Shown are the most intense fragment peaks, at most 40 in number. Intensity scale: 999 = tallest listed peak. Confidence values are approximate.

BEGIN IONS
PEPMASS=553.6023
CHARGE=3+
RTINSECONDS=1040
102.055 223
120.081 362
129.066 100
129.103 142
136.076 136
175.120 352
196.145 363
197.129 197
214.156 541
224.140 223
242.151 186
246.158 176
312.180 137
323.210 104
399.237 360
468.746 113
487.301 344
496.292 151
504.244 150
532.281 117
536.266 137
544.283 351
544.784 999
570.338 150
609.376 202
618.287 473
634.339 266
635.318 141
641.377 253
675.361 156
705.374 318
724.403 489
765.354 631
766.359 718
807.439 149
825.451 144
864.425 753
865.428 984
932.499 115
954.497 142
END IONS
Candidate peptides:
  M[+15.9949]YDTTVYDTLRHK | weak
Fragment ions:
129.103 y1-H2O
136.076 imm(Y)
932.499 y7
Probably mixed in: QIVFNEEAR/2 at m/z 553.29, with y1 175.120, b2 242.151, y2 246.158, y4 504.244, y5 618.287, y6 765.354, y7 864.425

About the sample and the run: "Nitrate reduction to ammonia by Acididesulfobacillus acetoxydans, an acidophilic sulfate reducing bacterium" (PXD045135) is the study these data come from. Sample source (organism): Acididesulfobacillus acetoxydans. Sample conditions: strain: DSM 29876; material: cells; medium: anoxic basal medium with glycerol and yeast extract; time: mid-exponential phase; treatment: nitrate as electron acceptor (20 mM nitrate). Proteolytic enzyme: trypsin. The mass spectrometer used was Orbitrap Exploris 480, with HCD as the fragmentation method.